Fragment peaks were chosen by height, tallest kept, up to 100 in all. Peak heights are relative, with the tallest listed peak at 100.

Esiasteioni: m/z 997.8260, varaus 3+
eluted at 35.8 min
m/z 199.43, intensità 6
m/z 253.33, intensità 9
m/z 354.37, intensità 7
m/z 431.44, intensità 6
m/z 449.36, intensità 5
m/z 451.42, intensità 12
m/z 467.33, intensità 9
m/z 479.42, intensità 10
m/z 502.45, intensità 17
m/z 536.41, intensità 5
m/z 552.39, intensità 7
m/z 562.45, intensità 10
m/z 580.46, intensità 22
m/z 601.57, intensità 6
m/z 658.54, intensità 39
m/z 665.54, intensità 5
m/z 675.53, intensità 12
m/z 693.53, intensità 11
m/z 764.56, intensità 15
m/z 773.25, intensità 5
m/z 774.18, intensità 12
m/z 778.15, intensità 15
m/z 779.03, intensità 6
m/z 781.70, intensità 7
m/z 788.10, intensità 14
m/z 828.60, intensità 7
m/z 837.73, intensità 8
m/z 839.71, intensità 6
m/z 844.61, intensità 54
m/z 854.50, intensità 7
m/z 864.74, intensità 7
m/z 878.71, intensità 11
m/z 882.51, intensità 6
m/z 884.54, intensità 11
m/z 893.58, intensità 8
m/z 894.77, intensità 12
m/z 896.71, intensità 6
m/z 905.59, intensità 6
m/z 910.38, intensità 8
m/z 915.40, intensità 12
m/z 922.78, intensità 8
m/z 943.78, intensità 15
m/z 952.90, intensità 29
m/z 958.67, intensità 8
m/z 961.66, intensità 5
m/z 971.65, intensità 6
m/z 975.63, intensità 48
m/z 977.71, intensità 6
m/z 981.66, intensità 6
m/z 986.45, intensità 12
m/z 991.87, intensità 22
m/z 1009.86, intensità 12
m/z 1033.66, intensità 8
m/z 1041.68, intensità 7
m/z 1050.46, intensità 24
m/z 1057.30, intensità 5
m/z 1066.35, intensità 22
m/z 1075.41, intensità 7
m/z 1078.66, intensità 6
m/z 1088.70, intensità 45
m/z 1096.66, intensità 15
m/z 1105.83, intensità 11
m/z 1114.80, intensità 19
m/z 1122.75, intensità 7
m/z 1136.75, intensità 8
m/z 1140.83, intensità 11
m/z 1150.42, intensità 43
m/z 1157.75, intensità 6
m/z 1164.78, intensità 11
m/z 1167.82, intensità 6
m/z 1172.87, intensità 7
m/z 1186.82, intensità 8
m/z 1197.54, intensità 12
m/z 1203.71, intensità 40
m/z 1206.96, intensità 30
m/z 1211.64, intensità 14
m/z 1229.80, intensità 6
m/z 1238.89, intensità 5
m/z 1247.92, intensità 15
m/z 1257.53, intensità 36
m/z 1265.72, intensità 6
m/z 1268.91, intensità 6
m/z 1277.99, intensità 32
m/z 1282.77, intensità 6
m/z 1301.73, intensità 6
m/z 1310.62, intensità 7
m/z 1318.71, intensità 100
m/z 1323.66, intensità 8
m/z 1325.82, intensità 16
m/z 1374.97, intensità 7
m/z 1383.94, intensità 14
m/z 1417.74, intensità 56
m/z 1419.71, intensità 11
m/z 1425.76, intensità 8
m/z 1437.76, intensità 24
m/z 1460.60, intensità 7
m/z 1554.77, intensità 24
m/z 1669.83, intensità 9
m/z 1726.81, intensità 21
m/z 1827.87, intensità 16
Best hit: LIDHTLAETGLTGDHVDDLMWGVAQQR - secure, 99%
Molecular formula: C129H203N37O43S
Calculated mass: 2990.4556 Da
Cleavages seen: 21 of 26
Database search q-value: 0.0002
Order taken from the database: T9-L11, Q25-R27
Fragment matches: a2 (199.43), y3 (431.44), a4 (451.42), b4 (479.42), y4 (502.45), a5 (552.39), b5-H2O (562.45), b5 (580.46), y5 (601.57), y6 (658.54), a6 (665.54), b6-H2O (675.53), b6 (693.53), b7 (764.56), y13^2+ (778.15), b15^2+ (788.10), b16-H2O^2+ (828.60), b16^2+ (837.73), y7 (844.61), y24^3+ (884.54), b8 (893.58), y16-H2O^2+ (905.59), y25^3+ (922.78), b18-H2O^2+ (943.78), b18^2+ (952.90), y8-NH3 (958.67), y8 (975.63), b10-H2O (1033.66), y19^2+ (1050.46), y9 (1088.70), y20-H2O^2+ (1105.83), y20^2+ (1114.80), a11 (1136.75), y21^2+ (1150.42), b11 (1164.78), b21^2+ (1167.82), y10 (1203.71), y22^2+ (1206.96), y23^2+ (1257.53), b12 (1265.72), y11-NH3 (1301.73), y11 (1318.71), y24^2+ (1325.82), y12 (1417.74), b14 (1437.76), y13 (1554.77), y14 (1669.83), y15 (1726.81), y16 (1827.87)

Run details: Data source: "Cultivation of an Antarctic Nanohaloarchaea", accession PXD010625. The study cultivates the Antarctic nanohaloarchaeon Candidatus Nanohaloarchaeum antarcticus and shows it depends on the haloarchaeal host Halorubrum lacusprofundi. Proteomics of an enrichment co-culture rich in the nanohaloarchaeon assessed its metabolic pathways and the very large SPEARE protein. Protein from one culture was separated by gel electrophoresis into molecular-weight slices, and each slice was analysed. Protease: trypsin. Acquisition instrument: Orbitrap Fusion Lumos. Low-resolution MS/MS; allow 0.5 m/z on fragment masses.